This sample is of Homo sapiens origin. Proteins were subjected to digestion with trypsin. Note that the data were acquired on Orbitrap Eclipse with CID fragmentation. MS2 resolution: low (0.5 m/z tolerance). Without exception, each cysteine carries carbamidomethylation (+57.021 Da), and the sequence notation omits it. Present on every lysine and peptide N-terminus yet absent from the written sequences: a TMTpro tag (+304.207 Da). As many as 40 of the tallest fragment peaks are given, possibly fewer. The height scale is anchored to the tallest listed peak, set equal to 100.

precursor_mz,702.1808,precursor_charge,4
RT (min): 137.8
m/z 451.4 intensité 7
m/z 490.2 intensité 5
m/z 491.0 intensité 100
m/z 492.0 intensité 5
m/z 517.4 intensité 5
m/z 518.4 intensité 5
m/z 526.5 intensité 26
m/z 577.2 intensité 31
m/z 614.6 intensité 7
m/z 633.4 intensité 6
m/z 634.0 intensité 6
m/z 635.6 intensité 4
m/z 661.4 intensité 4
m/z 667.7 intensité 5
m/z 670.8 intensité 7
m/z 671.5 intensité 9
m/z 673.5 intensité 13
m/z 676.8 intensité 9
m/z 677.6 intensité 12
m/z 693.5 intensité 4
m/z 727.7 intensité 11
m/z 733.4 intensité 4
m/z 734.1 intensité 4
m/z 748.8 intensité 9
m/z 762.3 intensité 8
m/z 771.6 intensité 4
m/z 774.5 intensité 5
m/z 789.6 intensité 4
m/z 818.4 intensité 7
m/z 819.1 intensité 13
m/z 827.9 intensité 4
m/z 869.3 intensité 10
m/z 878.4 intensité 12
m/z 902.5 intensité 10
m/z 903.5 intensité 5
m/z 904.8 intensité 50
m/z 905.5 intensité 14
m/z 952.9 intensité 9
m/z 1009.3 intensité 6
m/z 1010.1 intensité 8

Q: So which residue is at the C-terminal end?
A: K, lysine.

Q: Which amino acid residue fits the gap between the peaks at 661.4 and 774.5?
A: The residue matching the gap of 113.1 is leucine or isoleucine (L/I), residue mass 113.1.

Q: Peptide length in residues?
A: It has 19 residues.

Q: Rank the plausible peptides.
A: GNAGGIQPDLLISLTAPKK
Confidence in the match: high, 99%

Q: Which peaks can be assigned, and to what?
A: 451.4 is y1 +K; 491.0 is y3++ +PK; 526.5 is y4++ +A; 577.2 is y5++ +T; 952.9 is y12++; 661.4 is b5; 774.5 is b6 +I; 902.5 is b7 +Q; 727.7 is b12++; 878.4 is b15++ +SLT; 903.5 is b7 isotope

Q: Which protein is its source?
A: NAD(P)H-hydrate epimerase (NAXE, Q8NCW5), residues 228 to 246.